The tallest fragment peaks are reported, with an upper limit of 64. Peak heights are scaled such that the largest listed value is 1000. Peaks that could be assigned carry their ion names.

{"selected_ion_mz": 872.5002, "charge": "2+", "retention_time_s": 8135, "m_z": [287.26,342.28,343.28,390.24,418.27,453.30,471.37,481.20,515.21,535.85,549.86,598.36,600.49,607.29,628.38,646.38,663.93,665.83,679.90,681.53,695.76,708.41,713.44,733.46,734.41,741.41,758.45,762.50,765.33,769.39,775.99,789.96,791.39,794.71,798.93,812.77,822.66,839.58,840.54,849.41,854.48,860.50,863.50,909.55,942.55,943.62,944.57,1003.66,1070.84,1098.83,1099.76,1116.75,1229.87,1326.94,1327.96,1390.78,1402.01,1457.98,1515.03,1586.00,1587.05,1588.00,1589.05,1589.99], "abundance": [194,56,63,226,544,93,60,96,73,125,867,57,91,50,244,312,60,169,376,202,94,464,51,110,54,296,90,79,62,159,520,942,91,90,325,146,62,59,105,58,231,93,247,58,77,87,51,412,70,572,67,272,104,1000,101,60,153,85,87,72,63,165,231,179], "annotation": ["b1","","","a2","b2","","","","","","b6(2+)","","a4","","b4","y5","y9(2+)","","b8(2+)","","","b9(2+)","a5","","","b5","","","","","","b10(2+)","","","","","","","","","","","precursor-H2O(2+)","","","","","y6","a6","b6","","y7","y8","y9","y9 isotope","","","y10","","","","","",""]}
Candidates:
1. [+229.1629]-GMPILK[+229.1629]PYGYF (99%)
Calculated monoisotopic mass: 1742.9835 Da
Error: +1.3 ppm
Cleavages seen: 9 of 10
Taxon: Paratrimastix pyriformis
Neutral mass: 1742.986 Da
Peptide ends: one end was not made by the enzyme
Order not fixed by the main ion series: P7-Y8

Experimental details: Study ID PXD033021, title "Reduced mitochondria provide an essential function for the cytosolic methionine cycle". The biological source of the sample is Paratrimastix pyriformis. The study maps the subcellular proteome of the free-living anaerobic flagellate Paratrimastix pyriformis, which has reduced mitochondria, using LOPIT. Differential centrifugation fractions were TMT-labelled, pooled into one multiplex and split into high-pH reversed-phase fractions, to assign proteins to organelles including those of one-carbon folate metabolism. Sample details: material: cells; tmt channels: differential centrifugation subcellular fractions (LOPIT). The proteins were cleaved with trypsin. The measurements used Orbitrap Fusion as the mass spectrometer and CID for fragmentation. Fragment tolerance: 0.5 m/z.